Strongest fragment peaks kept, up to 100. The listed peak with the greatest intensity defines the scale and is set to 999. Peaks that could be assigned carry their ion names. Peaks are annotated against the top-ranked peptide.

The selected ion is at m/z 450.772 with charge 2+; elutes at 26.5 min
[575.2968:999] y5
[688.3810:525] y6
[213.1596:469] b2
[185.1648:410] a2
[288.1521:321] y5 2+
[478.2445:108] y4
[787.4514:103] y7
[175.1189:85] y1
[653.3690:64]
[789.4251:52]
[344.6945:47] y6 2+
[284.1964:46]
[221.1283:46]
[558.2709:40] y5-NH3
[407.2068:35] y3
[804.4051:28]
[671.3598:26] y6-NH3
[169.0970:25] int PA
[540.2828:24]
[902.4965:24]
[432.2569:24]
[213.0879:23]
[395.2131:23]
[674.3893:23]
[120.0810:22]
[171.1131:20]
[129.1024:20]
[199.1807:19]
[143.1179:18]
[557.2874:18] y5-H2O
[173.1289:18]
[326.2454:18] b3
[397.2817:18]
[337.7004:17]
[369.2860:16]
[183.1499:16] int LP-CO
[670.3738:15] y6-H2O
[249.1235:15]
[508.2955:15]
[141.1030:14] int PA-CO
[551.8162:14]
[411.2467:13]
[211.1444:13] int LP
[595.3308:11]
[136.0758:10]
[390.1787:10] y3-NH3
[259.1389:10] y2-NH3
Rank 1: IVLPAMTR - toss-up, 50%; LVLPAMTR - toss-up, 50%
Leucine and isoleucine cannot be told apart here.

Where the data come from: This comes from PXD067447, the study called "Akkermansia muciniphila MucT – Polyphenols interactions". organism=Akkermansia muciniphila ATCC BAA-835. Recorded for this sample: strain: MucT (ATCC BAA-835); material: cells; medium: basal medium; treatment: vehicle control; time: 12 h. Protein digestion was performed with trypsin. Instrument and fragmentation method: Orbitrap Exploris 480, HCD.